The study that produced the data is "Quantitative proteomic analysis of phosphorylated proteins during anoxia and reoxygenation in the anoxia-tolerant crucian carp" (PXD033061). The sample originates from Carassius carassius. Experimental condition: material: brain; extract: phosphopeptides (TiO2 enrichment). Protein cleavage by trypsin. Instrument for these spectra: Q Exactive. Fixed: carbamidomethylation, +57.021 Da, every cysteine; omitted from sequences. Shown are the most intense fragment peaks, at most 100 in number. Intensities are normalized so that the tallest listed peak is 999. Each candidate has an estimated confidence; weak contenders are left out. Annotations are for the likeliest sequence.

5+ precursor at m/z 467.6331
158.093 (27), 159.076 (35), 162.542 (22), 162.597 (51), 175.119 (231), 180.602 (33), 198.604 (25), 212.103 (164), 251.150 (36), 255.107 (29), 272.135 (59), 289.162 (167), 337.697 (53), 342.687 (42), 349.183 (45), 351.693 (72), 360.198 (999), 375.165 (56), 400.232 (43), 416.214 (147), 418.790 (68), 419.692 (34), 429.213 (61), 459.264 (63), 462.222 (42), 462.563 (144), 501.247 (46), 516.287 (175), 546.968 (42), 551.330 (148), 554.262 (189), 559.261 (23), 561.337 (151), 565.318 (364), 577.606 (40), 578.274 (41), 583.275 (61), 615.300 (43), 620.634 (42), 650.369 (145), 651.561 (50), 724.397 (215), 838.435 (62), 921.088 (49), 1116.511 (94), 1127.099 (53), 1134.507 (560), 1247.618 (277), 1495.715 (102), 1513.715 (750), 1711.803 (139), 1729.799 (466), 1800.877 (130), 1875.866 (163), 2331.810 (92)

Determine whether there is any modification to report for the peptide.
Yes, the peptide is modified: deamidation on N10.

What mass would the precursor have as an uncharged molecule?
Taking the proton mass 1.00728 off the m/z and then multiplying by 5 gives 2333.129 Da.

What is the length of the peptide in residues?
Number of residues: 21.

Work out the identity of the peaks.
175.12 y1; 289.16 y2; 360.20 y3; 180.60 y3++; 459.26 y4; 516.29 y5; 565.32 b5; 351.69 b6++; 416.21 b7++; 1134.51 b10; 1247.62 b11; 462.22 b12+++; 1513.72 b13; 554.26 b14+++; 583.28 b15+++; 1875.87 b17; 158.09 y1-NH3; 272.14 y2-NH3; 342.69 b6-H2O++; 501.25 b9-H2O++; 1116.51 b10-H2O; 559.26 b10-NH3++; 615.30 b11-H2O++; 1495.72 b13-H2O; 1729.80 b15-H2O; 159.08 internal-TG; 251.15 internal-IH

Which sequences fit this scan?
RLTGHHETSN[+0.9840]IHEFSAGVANR
Estimated probability: 95%

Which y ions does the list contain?
y1, y2, y3, y4 and y5.

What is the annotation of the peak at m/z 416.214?
Assignment for m/z 416.214: b7++, i.e. the first 7 residues (RLTGHHE), charge 2+.

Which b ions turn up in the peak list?
b5, b6, b7, b10, b11, b12, b13, b14, b15 and b17.